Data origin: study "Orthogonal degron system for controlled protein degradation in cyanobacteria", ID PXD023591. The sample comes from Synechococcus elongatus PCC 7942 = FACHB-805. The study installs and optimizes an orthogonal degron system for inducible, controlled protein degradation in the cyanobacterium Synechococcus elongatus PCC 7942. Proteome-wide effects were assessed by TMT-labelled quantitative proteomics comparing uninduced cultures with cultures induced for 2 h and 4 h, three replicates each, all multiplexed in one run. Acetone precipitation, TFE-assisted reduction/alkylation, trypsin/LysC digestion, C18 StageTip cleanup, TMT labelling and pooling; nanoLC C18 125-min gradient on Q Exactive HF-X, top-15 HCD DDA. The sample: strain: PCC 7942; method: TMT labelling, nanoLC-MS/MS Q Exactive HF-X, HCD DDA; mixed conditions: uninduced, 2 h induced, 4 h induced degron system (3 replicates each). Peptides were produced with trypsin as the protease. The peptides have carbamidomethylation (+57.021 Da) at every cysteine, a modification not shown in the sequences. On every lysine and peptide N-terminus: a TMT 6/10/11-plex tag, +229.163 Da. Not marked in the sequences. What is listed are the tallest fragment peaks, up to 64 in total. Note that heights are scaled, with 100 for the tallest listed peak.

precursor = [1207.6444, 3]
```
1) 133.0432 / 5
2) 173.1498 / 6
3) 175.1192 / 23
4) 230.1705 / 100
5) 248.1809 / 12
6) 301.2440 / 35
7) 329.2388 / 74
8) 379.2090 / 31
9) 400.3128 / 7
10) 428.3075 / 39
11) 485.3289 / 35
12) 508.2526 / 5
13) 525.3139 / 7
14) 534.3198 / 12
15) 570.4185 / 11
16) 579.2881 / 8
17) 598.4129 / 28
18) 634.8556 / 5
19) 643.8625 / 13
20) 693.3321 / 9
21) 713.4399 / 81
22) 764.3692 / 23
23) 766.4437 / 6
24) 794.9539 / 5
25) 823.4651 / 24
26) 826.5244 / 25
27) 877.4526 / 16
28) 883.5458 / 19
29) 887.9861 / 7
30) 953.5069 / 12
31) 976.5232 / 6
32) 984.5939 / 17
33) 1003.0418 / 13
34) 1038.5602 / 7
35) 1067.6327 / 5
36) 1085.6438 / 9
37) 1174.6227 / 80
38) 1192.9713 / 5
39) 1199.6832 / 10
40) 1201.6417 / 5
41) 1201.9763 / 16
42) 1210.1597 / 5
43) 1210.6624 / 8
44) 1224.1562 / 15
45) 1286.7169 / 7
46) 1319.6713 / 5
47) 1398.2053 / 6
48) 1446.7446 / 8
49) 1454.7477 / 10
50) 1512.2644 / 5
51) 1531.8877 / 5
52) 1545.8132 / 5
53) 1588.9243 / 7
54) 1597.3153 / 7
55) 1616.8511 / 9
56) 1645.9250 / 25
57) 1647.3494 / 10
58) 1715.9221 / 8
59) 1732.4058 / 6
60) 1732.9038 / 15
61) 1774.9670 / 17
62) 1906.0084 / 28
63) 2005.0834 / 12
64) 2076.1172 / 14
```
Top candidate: VVGIDLGTTNSCVAVMEGGKPTVIANAEGFR
Match confidence: firm, 99%
Lower-ranked matches: -
Mods: only the fixed ones
Formula: C151[13C]8H264N40[15N]2O49S2
Error: +0.2 ppm
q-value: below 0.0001
Stretches of unproven order: P21-T22, G29-F30
Explained peaks:
```
1) 133.0432 / 5 immonium C(cam)
2) 173.1498 / 6 ?
3) 175.1192 / 23 y1
4) 230.1705 / 100 cleaved tag
5) 248.1809 / 12 ?
6) 301.2440 / 35 a1
7) 329.2388 / 74 b1
8) 379.2090 / 31 y3
9) 400.3128 / 7 a2
10) 428.3075 / 39 b2
11) 485.3289 / 35 b3
12) 508.2526 / 5 y4
13) 525.3139 / 7 ?
14) 534.3198 / 12 ?
15) 570.4185 / 11 a4
16) 579.2881 / 8 y5
17) 598.4129 / 28 b4
18) 634.8556 / 5 ?
19) 643.8625 / 13 ?
20) 693.3321 / 9 y6
21) 713.4399 / 81 b5
22) 764.3692 / 23 y7
23) 766.4437 / 6 y12++
24) 794.9539 / 5 y13++
25) 823.4651 / 24 y14++
26) 826.5244 / 25 b6
27) 877.4526 / 16 y8
28) 883.5458 / 19 b7
29) 887.9861 / 7 y15++
30) 953.5069 / 12 y16++
31) 976.5232 / 6 y9
32) 984.5939 / 17 b8
33) 1003.0418 / 13 y17++
34) 1038.5602 / 7 y18++
35) 1067.6327 / 5 b9-H2O
36) 1085.6438 / 9 b9
37) 1174.6227 / 80 y11
38) 1192.9713 / 5 ?
39) 1199.6832 / 10 b10
40) 1201.6417 / 5 prec-H2O+++
41) 1201.9763 / 16 prec-NH3+++
42) 1210.1597 / 5 ?
43) 1210.6624 / 8 ?
44) 1224.1562 / 15 b20++
45) 1286.7169 / 7 b11
46) 1319.6713 / 5 ?
47) 1398.2053 / 6 y25++
48) 1446.7446 / 8 b12
49) 1454.7477 / 10 y26++
50) 1512.2644 / 5 y27++
51) 1531.8877 / 5 y12
52) 1545.8132 / 5 b13
53) 1588.9243 / 7 ?
54) 1597.3153 / 7 y29++
55) 1616.8511 / 9 b14
56) 1645.9250 / 25 y14
57) 1647.3494 / 10 ?
58) 1715.9221 / 8 b15
59) 1732.4058 / 6 ?
60) 1732.9038 / 15 ?
61) 1774.9670 / 17 y15
62) 1906.0084 / 28 y16
63) 2005.0834 / 12 y17
64) 2076.1172 / 14 y18
```